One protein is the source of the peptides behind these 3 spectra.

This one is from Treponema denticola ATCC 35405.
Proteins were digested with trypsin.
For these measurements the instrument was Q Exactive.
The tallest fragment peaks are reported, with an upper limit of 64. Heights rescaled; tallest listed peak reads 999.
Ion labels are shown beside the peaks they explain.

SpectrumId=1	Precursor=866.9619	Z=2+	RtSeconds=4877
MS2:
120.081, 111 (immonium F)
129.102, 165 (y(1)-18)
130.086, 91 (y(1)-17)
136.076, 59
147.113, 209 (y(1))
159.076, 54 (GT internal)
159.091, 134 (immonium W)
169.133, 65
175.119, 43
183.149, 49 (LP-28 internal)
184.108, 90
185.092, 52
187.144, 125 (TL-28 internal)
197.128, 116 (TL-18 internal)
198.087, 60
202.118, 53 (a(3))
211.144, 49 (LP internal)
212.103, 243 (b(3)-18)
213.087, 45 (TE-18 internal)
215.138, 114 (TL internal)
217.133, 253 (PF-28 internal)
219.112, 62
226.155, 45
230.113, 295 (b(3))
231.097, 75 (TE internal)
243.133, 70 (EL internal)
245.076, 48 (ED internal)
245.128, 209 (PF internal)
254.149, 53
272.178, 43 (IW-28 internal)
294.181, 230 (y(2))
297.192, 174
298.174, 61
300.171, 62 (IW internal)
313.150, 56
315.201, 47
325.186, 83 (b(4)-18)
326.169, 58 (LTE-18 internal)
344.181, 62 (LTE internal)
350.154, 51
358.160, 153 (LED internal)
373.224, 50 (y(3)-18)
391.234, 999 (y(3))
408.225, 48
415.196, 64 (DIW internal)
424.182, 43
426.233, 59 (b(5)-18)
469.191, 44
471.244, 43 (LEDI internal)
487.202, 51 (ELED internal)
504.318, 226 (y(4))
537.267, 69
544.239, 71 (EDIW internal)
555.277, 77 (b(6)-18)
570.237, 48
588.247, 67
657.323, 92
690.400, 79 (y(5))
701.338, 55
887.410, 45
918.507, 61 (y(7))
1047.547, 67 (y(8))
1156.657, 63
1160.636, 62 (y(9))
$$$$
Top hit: AGTLTELEDIWLPFK (very high, 99%)

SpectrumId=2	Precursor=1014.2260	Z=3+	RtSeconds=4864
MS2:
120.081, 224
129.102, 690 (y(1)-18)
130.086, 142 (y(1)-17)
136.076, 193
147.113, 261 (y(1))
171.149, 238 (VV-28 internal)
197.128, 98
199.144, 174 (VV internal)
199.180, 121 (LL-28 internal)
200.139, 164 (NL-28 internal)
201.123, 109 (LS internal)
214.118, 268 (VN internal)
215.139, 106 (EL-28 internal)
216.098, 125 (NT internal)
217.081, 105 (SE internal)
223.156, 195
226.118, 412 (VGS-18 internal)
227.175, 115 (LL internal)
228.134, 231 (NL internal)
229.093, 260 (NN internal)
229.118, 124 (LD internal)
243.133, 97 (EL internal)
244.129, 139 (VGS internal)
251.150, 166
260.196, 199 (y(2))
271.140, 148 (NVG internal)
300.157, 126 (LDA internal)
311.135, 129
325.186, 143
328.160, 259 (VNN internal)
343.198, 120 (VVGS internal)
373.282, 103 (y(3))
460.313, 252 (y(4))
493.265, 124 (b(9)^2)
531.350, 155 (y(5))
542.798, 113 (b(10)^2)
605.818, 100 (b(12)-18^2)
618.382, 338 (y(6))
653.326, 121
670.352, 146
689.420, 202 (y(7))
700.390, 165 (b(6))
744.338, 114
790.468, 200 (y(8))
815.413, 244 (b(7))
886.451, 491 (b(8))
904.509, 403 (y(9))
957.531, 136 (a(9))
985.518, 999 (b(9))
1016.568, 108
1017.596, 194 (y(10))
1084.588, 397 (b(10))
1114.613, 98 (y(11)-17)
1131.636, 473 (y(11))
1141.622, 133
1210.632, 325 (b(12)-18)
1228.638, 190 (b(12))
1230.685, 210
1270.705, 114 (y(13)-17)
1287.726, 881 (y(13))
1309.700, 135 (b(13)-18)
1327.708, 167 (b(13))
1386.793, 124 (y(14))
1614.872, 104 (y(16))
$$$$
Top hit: KLSEELDAVVGSVVNNVGVNLNTASASLLK (very high, 99%)

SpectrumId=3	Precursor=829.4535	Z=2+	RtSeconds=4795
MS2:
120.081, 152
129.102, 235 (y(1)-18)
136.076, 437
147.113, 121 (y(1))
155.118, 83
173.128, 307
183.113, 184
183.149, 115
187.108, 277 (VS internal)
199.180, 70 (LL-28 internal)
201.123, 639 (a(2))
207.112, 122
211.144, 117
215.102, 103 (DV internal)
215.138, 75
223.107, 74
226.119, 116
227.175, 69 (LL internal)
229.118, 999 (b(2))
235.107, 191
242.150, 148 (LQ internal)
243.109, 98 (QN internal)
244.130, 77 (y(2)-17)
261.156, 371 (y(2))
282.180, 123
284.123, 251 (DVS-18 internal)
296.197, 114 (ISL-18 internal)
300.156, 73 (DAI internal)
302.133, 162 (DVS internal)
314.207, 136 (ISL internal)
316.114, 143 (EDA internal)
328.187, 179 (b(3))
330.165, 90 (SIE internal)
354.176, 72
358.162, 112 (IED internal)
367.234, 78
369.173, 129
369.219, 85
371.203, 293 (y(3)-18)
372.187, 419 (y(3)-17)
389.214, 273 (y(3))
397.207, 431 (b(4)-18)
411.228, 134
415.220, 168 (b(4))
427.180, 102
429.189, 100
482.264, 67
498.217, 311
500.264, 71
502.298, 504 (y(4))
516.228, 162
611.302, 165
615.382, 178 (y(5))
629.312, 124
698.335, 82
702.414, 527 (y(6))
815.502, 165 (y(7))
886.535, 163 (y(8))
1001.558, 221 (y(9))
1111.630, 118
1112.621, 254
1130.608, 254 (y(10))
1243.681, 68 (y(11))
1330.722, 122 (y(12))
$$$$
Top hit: IDVSIEDAISLLQNK (very high, 99%)

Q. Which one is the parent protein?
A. Tex protein, putative (TDE_1012, Q73NY8).

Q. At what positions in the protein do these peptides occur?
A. AGTLTELEDIWLPFK (106-120), IDVSIEDAISLLQNK (257-271), KLSEELDAVVGSVVNNVGVNLNTASASLLK (479-508).

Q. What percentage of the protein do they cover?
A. Coverage by residue: 60 of 817 (7%).